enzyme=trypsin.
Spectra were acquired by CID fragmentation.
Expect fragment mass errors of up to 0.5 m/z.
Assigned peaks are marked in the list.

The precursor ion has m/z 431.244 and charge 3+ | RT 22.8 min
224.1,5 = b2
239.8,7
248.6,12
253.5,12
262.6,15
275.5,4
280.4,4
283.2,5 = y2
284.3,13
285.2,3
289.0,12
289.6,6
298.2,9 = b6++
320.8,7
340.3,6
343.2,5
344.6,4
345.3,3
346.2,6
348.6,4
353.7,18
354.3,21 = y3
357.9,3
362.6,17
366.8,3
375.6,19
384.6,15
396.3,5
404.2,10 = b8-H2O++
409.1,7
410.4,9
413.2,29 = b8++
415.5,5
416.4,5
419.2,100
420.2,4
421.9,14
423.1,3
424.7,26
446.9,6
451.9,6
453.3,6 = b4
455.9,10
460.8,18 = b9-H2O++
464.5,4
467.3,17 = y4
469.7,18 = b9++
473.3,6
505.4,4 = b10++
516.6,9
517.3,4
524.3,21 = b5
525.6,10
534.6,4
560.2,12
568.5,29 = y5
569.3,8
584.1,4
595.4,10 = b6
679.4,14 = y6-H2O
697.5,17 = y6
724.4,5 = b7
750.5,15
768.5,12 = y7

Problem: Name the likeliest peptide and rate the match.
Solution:
- SK[+8.0142]QTAAETLAQK[+8.0142] | confident, 99%

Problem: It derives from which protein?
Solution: Pyruvate dehydrogenase E1 component subunit alpha (pdhA, P60089), residues 213 to 224.

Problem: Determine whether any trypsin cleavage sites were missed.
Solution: Count: 0.